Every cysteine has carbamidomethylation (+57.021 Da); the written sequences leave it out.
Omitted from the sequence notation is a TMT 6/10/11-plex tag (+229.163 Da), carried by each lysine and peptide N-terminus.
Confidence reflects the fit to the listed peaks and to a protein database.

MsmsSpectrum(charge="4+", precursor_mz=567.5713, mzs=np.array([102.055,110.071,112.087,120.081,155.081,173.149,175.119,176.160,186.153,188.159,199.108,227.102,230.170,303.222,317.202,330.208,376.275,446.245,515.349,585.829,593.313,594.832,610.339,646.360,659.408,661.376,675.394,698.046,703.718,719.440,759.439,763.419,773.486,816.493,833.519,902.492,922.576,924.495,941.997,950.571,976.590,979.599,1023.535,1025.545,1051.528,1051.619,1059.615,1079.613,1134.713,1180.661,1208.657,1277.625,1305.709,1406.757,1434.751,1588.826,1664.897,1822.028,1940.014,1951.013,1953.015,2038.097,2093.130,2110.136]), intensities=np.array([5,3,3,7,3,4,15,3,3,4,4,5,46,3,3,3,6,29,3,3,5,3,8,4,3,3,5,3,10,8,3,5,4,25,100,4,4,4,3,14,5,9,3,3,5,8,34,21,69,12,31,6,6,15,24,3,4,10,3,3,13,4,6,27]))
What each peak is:
175.119: y1 +R
833.519: y5
1059.615: y7 +PE
594.832: y8++ +E
1822.028: y11 +FKE
646.360: y12+++ +D
446.245: b2 +TD
593.313: b3 +F
950.571: b4 +K
1079.613: b5 +E
1208.657: b6 +E
1305.709: b7 +P
1434.751: b8 +E
1588.826: b10 +PG
515.349: y2-NH3
719.440: y4-NH3
816.493: y5-NH3
585.829: y8-H2O++
303.222: a1
922.576: a4
1051.619: a5
1180.661: a6
1406.757: a8
155.081: internal-PG
199.108: internal-EP-CO
227.102: internal-EP
659.408: internal-PGFK
763.419: internal-FKEE
102.055: immonium E
112.087: immonium R-NH3
120.081: immonium F
230.170: intact tag
Putative IDs:
1) TDFKEEPEPGFKR (99%)
PTMs: only the fixed ones
Chemical formula: C95[13C]12H166N21[15N]3O29
Precursor mass error: -0.2 ppm
Explained intensity: 66%
Protein match: Glutamine--tRNA ligase (QARS1, P47897)
Observed mass: 2266.256 Da
Stretches of unproven order: P9-G10, F11-K12

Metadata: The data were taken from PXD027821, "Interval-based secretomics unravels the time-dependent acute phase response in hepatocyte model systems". The sample analysed here came from Homo sapiens. The study measures time-resolved protein secretion of the hepatocyte cell lines HepG2 and HepaRG after acute-phase stimulation with IL1b or IL6, using short serum-free collection windows over several days. It also tests ADAM and matrix metalloprotease inhibitors, such as TAPI-0, for their effect on cell surface shedding. Samples were multiplexed with TMT labels. Sample conditions: material: secretome (cell culture supernatant). Protein digestion was performed with trypsin. Acquisition was done on Q Exactive.